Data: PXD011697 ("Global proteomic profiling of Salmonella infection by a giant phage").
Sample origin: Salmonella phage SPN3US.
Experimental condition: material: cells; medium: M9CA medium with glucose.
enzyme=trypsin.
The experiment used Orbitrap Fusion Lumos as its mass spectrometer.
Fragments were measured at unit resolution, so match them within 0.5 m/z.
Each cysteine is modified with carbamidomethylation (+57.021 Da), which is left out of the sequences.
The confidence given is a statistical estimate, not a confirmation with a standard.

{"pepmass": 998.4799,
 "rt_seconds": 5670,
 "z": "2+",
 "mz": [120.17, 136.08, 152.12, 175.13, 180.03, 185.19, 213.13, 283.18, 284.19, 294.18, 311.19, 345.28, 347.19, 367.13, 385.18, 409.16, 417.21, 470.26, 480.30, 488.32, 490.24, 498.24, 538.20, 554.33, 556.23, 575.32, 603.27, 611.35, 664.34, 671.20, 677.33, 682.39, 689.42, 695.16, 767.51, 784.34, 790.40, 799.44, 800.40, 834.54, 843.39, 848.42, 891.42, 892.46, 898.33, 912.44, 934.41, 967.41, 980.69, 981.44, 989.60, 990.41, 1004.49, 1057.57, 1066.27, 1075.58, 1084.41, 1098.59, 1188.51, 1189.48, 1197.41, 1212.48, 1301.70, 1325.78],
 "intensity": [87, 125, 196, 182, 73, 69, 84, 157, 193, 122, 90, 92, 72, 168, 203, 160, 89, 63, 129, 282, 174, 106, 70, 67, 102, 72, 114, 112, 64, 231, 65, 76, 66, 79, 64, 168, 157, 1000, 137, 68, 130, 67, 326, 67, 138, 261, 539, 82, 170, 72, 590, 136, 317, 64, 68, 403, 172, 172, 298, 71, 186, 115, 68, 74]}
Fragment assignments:
120.17 → F immonium
152.12 → a1
175.13 → y1
180.03 → b1
294.18 → b2
409.16 → b3
417.21 → y3
470.26 → y4-H2O
488.32 → y4
538.20 → b4-H2O
556.23 → b4
603.27 → y5
671.20 → b5
784.34 → b6
790.40 → b13++
799.44 → y7
800.40 → y7 isotope
898.33 → b7
912.44 → y8
989.60 → prec-H2O++
1084.41 → b8
1098.59 → y9
1197.41 → b9
1212.48 → y10
1325.78 → y11
Ranking:
  (ac)-HNDFDLNWIPVDAIER - 0.85
Molecular formula: C90H130N24O28
Monoisotopic mass: 1994.9486 Da
Cleavages seen: 13 of 15
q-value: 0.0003
Measured neutral mass: 1994.945 Da
Order taken from the database: P10-V11, I14-E15